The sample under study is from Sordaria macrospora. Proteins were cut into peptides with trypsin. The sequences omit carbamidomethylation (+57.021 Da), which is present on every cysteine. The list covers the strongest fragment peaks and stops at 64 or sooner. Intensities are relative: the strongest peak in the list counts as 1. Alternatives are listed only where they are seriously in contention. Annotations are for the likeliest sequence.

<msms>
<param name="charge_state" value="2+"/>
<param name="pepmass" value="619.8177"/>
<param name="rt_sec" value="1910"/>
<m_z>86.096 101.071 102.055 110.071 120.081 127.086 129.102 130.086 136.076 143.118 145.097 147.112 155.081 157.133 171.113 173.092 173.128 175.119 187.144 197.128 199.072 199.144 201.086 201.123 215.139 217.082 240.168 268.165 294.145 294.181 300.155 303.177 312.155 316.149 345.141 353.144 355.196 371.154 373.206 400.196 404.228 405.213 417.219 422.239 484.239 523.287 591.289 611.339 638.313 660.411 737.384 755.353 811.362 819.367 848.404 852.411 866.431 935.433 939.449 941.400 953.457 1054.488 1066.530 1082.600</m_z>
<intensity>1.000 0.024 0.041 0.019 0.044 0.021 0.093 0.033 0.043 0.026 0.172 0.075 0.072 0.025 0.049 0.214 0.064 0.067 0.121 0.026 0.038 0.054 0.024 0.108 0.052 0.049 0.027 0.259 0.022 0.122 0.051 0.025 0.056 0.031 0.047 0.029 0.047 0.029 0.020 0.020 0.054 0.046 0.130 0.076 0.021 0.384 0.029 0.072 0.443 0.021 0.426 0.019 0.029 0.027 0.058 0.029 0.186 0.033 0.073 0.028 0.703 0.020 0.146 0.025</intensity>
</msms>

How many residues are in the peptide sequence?
11 residues long.

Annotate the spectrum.
147.112	y1 +K
294.181	y2 +F
422.239	y3 +Q
523.287	y4 +T
638.313	y5 +N(deam)
737.384	y6 +V
866.431	y7 +E
953.457	y8 +S
1066.530	y9 +I
173.092	b2 +AT
373.206	b4 +IS
129.102	y1-18
130.086	y1-17
404.228	y3-18
405.213	y3-17
155.081	b2-18
268.165	b3-18
355.196	b4-18
484.239	b5-18
145.097	a2
173.128	int(IS-28)
187.144	int(TI-28)
197.128	int(TI-18)
199.072	int(SE-18)
201.123	int(IS)
215.139	int(TI)
217.082	int(SE)
316.149	int(SEV)
345.141	int(N(deam)TQ)
86.096	immonium L/I
101.071	immonium Q
102.055	immonium E
120.081	immonium F

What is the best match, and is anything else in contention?
1. ATISEVN(deam)TQFK (0.99)